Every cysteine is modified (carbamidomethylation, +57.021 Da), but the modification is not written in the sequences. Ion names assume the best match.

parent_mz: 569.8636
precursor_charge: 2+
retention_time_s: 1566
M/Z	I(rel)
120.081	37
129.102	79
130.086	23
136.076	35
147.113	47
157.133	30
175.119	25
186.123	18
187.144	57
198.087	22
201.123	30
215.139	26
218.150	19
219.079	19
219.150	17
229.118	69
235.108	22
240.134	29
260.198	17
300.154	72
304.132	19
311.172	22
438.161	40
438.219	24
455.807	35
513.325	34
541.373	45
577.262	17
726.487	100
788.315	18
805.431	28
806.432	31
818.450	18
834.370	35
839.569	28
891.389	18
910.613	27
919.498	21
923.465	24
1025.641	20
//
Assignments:
m/z 129.10: y1-H2O
m/z 130.09: y1-NH3
m/z 147.11: y1
m/z 186.12: internal GK
m/z 201.12: a2
m/z 218.15: y2
m/z 229.12: b2
m/z 300.15: b3
m/z 455.81: y9++
m/z 513.33: y10++
m/z 541.37: y5
m/z 726.49: y7
m/z 839.57: y8
m/z 910.61: y9
m/z 1025.64: y10
Best hit: IDAIGKPILAK - almost certain, 99%
PTMs: none; Monoisotopic mass: 1137.7121 Da; Precursor error: +0.4 ppm; Share of listed intensity explained: 50%; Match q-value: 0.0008; Neutral mass: 1137.713 Da

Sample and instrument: Proteolysis: trypsin. Acquired with HCD fragmentation.